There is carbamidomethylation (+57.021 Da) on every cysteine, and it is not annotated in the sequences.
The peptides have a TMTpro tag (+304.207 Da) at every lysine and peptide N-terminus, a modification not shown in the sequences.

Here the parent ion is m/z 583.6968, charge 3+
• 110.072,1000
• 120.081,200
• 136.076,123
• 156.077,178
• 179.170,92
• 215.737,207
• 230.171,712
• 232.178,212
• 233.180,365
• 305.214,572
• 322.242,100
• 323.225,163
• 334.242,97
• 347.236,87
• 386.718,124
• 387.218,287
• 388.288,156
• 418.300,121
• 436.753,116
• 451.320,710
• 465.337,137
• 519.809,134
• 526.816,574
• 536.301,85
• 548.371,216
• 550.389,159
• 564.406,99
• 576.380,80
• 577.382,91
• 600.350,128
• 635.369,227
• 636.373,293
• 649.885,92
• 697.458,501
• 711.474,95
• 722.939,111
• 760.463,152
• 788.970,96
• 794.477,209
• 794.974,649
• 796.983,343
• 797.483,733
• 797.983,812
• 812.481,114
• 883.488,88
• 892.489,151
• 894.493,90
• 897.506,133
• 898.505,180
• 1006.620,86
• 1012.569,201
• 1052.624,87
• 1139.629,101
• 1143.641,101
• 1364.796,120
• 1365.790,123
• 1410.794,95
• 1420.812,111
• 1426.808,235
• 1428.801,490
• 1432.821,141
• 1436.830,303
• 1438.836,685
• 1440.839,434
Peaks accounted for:
mz,ion
451.320,y1
550.389,y2
697.458,y3
812.481,y4
1012.569,y6
1052.624,b4
526.816,b4^2
600.350,b5^2
649.885,b6^2
794.477,y4-H2O
120.081,imm(F)
305.214,cleaved tag
Top candidate: KGE[Methyl]DFVK (0.85); alternatively anything else (0.15)
Share of listed intensity explained: 23% | From protein: Malate dehydrogenase, mitochondrial (MDH2, P40926) | Residues: 329-335 | Observed mass: 1748.069 Da | Residues whose order the peaks leave open: G2-E3

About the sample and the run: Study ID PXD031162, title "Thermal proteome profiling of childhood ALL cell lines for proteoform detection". The sample material stems from Homo sapiens. Proteins were cut into peptides with trypsin. The mass spectrometer used was Q Exactive HF, with HCD as the fragmentation method.